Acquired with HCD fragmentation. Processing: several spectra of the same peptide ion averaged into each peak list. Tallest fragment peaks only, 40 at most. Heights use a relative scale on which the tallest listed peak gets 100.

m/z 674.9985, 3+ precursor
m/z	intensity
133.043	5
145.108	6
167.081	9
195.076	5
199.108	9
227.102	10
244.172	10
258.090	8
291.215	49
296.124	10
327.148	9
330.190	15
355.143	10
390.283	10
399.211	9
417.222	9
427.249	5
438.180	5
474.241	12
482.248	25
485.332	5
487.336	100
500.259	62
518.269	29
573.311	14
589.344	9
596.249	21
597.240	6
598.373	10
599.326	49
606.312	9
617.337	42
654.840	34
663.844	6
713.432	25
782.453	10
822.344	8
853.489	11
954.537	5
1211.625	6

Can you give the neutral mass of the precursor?
Evaluating 3 × (m/z − 1.00728) gives 2021.974 Da.

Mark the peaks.
291.215	y1 +K[+144.1021]
390.283	y2 +V
487.336	y3 +P
244.172	y3++
713.432	y5 +PE
330.190	b2 +[+144.1021]-GQ
417.222	b3 +S
518.269	b4 +T
617.337	b5 +V
598.373	y4-H2O
782.453	y6-H3PO4
853.489	y7-H3PO4
427.249	y7-H3PO4++
954.537	y8-H3PO4
1211.625	y10-H3PO4
606.312	y10-H3PO4++
654.840	y11-H3PO4++
399.211	b3-H2O
500.259	b4-H2O
599.326	b5-H2O
589.344	a5
199.108	internal PE-CO
227.102	internal PE
258.090	internal PC[+57.0215]
355.143	internal PPC[+57.0215]
133.043	Imm-C(cam)
145.108	whole tag

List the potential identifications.
[+144.1021]-GQSTVPPC[+57.0215]TAS[+79.9663]PEPVK[+144.1021] (prob. 98%)

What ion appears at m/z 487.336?
m/z 487.336 is y3: the last 3 residues (PVK), charge 1+.